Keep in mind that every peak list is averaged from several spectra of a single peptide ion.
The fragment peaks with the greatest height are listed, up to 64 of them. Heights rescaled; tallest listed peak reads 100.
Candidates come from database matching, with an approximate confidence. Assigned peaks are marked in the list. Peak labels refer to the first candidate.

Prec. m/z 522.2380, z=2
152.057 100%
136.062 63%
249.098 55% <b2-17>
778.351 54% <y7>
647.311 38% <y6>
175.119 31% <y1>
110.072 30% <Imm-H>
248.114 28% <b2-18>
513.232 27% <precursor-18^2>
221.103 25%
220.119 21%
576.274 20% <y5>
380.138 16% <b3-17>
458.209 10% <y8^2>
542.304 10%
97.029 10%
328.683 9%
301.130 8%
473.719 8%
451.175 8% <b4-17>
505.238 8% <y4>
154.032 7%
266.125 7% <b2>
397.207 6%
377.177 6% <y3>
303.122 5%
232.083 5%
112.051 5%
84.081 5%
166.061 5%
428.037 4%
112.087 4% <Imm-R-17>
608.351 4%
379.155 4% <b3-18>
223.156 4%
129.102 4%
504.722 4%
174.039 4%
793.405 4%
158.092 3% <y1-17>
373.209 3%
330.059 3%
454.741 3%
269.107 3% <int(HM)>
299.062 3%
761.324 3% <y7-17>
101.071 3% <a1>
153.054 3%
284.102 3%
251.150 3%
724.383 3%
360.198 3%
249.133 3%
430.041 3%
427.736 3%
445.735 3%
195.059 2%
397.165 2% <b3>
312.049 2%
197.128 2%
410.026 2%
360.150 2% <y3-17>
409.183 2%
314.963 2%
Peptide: QHMAAQSDR
Est. probability: 99%
Lower-ranked matches: none close
Modified residues: none; Chemical formula: C40H66N16O15S; Explained intensity: 50%; Bonds covered: 7 of 8; Source protein: Molybdopterin synthase sulfur carrier subunit (moaD, P30748); Location: 33-41; Species: Escherichia coli

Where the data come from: In terms of species, the sample is from Escherichia coli. Acquired with HCD fragmentation.